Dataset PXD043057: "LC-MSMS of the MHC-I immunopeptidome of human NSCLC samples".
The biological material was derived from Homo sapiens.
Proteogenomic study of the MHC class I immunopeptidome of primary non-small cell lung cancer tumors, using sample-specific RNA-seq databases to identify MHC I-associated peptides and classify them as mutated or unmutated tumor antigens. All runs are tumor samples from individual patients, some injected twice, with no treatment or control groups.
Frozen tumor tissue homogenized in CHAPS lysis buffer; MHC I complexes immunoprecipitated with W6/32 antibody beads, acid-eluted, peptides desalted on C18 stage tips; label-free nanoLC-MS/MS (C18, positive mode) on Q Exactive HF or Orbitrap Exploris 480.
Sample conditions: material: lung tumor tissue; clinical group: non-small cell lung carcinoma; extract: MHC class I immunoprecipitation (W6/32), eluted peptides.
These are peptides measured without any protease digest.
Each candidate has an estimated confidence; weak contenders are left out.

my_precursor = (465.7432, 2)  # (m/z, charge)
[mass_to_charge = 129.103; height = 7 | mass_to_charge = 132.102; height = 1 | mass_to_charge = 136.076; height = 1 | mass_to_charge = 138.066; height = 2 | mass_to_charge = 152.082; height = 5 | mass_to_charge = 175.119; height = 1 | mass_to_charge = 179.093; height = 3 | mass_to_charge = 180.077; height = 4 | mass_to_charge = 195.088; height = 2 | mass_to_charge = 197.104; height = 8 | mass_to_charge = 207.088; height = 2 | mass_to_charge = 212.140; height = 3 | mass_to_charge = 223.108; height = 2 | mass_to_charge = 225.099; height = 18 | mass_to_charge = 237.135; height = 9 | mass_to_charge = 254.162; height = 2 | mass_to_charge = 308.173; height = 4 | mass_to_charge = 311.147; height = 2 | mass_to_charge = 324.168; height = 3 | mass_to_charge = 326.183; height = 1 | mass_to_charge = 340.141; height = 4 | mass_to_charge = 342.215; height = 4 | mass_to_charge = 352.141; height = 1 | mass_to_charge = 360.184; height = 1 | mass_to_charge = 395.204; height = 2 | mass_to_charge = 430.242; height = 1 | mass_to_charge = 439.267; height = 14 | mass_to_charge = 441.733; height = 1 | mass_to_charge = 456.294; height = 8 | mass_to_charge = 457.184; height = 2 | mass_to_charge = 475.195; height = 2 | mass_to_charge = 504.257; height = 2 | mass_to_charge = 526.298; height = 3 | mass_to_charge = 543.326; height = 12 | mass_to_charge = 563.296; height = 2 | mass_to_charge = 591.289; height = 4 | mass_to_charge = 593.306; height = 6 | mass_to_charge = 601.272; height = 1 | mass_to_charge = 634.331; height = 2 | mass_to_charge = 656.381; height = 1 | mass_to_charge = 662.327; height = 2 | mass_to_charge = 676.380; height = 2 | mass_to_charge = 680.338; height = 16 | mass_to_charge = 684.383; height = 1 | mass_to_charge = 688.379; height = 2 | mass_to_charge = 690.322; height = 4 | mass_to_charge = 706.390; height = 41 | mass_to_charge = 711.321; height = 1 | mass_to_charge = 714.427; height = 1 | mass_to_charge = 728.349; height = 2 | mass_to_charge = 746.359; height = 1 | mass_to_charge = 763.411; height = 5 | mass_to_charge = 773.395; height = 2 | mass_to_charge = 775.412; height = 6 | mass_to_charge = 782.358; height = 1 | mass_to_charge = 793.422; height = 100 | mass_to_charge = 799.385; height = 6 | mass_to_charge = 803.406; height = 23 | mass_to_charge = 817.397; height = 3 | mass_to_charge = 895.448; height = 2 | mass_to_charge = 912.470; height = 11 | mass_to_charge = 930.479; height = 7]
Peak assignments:
132.102 y1+ +I
456.294 y4+ +PRA
543.326 y5+ +S
706.390 y6+ +Y
793.422 y7+ +S
225.099 b2+ +HS
475.195 b4+ +YS
728.349 b6+ +PR
799.385 b7+ +A
342.215 y3-NH3+
439.267 y4-NH3+
526.298 y5-NH3+
688.379 y6-H2O+
775.412 y7-H2O+
207.088 b2-H2O+
457.184 b4-H2O+
711.321 b6-NH3+
782.358 b7-NH3+
197.104 a2+
930.479 precursor+
254.162 int PR
504.257 int YSPR
136.076 Imm-Y
Plausible peptides:
- HSYSPRAI [very high]
Modifications: none
Monoisotopic mass: 929.4719 Da
Share of listed intensity explained: 62%
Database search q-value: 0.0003
From protein: Proteasome subunit beta type-4 (PSMB4, P28070)
Taxon: Homo sapiens
Neutral mass: 929.472 Da
Order not fixed by the main ion series: P5-R6